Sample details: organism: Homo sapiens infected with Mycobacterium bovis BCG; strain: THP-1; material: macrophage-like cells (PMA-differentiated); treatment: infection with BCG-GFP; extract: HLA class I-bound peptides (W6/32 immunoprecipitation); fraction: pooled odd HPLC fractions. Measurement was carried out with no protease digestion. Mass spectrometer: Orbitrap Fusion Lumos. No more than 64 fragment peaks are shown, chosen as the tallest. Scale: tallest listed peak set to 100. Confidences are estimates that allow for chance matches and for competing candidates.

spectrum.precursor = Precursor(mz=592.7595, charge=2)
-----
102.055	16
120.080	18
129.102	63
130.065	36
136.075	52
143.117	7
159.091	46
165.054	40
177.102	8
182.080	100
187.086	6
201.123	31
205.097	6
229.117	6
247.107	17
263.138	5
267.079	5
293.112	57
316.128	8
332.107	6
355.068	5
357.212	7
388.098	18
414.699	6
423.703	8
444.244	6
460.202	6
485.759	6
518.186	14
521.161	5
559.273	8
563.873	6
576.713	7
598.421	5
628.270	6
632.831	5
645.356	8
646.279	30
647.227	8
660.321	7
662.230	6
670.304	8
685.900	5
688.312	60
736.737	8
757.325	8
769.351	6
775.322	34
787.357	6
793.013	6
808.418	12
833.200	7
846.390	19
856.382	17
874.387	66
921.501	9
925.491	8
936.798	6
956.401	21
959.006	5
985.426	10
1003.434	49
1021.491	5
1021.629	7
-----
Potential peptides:
1. DLKSDEWEY 0.99
Monoisotopic mass: 1183.5033 Da
Backbone bonds with an ion: 7 of 8
Protein: BAG family molecular chaperone regulator 5 (BAG5, Q9UL15)
Position in protein: 439-447
What each peak is: 102.055 is immonium E, 136.075 is immonium Y, 159.091 is immonium W, 182.080 is y1, 201.123 is a2, 229.117 is b2, 293.112 is y2-H2O, 316.128 is internal-EW, 332.107 is internal-SDE, 357.212 is b3, 444.244 is b4, 460.202 is internal-KSDE, 518.186 is internal-SDEW, 559.273 is b5, 660.321 is a6, 670.304 is b6-H2O, 688.312 is b6, 856.382 is b7-H2O, 874.387 is b7, 956.401 is y7, 985.426 is b8-H2O, 1003.434 is b8